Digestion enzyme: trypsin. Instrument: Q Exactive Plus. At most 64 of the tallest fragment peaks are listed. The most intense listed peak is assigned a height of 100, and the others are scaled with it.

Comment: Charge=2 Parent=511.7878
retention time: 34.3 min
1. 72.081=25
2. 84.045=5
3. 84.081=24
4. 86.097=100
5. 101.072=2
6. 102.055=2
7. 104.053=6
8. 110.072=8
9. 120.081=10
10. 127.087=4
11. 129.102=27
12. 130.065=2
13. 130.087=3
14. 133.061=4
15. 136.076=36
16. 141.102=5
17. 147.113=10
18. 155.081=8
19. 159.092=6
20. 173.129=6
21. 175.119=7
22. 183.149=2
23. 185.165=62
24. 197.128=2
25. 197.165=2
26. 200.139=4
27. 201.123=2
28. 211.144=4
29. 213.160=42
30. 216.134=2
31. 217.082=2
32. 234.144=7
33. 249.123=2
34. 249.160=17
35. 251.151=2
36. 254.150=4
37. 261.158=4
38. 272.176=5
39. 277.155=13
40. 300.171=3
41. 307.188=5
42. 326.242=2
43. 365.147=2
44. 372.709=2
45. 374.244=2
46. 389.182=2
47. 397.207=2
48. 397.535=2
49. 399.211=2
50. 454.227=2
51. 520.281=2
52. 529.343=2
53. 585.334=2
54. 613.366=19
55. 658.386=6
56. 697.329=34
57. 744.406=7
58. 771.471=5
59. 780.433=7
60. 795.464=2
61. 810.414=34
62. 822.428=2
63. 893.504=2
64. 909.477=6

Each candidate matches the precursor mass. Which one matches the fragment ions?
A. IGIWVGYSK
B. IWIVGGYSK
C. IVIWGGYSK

C
How many b and y ions match? 6 for A, 6 for B and 9 for C.

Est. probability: 99%
Peak annotations: 147.113 y1; 234.144 y2; 397.207 y3; 454.227 y4; 697.329 y6; 810.414 y7; 909.477 y8; 213.160 b2; 326.242 b3; 129.102 y1-H2O; 130.087 y1-NH3; 216.134 y2-H2O; 185.165 a2; 272.176 internal-IW-CO; 300.171 internal-IW; 365.147 internal-GGYS; 72.081 imm(V); 84.081 imm(K-NH3); 86.097 imm(L/I); 136.076 imm(Y); 159.092 imm(W)